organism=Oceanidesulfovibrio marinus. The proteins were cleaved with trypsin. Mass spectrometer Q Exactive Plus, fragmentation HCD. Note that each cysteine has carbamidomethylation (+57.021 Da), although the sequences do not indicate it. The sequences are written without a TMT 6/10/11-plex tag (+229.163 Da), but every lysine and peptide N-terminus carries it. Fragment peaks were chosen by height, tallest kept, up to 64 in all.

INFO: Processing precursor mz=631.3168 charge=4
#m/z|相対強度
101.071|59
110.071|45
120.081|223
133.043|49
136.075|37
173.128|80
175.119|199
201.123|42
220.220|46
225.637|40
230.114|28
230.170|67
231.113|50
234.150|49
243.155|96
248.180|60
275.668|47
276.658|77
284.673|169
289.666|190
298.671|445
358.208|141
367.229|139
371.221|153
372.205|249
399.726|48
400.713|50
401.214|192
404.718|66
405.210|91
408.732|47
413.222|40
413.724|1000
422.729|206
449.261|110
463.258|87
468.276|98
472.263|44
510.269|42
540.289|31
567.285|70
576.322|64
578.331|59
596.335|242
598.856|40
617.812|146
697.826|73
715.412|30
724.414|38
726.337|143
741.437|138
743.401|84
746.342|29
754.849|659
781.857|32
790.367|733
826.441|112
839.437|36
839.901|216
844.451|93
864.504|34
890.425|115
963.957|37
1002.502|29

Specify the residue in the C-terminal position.
Arginine, i.e. R.

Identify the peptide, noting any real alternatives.
HTQFTVAGGCTNYDALRPER 99%

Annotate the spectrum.
ion	m/z
immonium Q	101.071
immonium H	110.071
immonium F	120.081
immonium C(cam)	133.043
immonium Y	136.075
int. TV-CO	173.128
y1	175.119
int. TV	201.123
b2-H2O++	225.637
int. TQ	230.114
cleaved tag	230.170
b3-H2O++	289.666
b3++	298.671
b1	367.229
y6++	371.221
b4++	372.205
y3	401.214
b5-H2O++	413.724
b5++	422.729
b6-H2O++	463.258
b2	468.276
b6++	472.263
y8++	510.269
y4-NH3	540.289
y9++	567.285
b3	596.335
y10++	617.812
y11++	697.826
a4	715.412
y6-NH3	724.414
y12++	726.337
y6	741.437
b4	743.401
y13-NH3++	746.342
y13++	754.849
y14-NH3++	781.857
y14++	790.367
b5-H2O	826.441
y7-NH3	839.437
y15++	839.901
b5	844.451
y16++	890.425
y17++	963.957
y8-NH3	1002.502